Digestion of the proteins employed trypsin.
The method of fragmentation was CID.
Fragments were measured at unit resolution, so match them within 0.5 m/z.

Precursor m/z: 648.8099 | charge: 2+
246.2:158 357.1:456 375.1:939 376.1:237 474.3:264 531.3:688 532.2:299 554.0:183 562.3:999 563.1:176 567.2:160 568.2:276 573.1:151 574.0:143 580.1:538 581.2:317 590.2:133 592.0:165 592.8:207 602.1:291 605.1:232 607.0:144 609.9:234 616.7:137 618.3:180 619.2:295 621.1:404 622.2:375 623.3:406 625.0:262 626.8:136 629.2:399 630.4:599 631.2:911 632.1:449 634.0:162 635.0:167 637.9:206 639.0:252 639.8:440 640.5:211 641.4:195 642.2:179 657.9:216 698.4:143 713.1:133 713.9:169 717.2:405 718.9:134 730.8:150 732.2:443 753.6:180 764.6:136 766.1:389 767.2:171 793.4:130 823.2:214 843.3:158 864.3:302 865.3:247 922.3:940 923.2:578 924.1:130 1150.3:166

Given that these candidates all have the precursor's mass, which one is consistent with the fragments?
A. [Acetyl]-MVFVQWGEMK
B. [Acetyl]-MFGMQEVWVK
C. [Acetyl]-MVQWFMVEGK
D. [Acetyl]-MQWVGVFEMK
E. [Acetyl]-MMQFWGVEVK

Candidate E: [Acetyl]-MMQFWGVEVK. b and y ions with a match: 2 for A, 6 for B, 4 for C, 3 for D and 12 for E.

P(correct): 0.99
Peak annotations: y2 (246.2), y3 (375.1), y3 isotope (376.1), y4 (474.3), y5 (531.3), y5 isotope (532.2), y9(2+) (562.3), b4 (580.1), prec-H2O(2+) (639.8), y6 (717.2), b5 (766.1), b5 isotope (767.2), b6 (823.2), y7 (864.3), b7 (922.3), b7 isotope (923.2), b9 (1150.3)